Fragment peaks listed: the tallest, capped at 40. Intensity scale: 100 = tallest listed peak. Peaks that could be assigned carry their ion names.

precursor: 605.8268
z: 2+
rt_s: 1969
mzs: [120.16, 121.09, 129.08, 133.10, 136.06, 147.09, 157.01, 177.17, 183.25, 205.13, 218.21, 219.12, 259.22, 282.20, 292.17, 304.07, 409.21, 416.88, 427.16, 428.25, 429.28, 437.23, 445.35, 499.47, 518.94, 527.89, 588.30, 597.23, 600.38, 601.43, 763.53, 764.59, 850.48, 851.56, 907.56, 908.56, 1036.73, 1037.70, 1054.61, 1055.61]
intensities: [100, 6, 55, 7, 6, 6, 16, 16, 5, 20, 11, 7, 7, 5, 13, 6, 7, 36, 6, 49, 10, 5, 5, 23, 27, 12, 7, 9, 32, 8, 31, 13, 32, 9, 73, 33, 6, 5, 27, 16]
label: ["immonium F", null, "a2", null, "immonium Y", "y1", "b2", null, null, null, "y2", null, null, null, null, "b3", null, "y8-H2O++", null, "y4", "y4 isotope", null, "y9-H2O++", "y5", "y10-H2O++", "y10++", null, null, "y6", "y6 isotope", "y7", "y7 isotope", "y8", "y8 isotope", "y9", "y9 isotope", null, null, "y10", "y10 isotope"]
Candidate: GVFGSYTAPIAK, confident
Modified residues: none; Monoisotopic mass: 1209.6394 Da; Mass error: -0.3 ppm; Share of listed intensity explained: 83%; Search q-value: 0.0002; From protein: Penicillin-binding protein 2 (Ccel_2560, B8I6C3)

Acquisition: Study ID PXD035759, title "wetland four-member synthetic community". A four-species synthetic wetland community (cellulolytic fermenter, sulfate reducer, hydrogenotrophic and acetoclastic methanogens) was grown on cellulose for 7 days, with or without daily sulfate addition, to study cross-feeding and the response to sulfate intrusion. Recorded for this sample: organism: Ruminiclostridium cellulolyticum + Desulfovibrio vulgaris + Methanospirillum hungatei + Methanosaeta concilii; strain: H10 + Hildenborough + JF-1 + GP6; material: cells (quad-culture cell pellet); medium: modified VM medium with 10 g/L cellulose. The digest was prepared with trypsin. Instrument: LTQ Orbitrap Elite; fragmentation: HCD. Expect fragment mass errors of up to 0.5 m/z.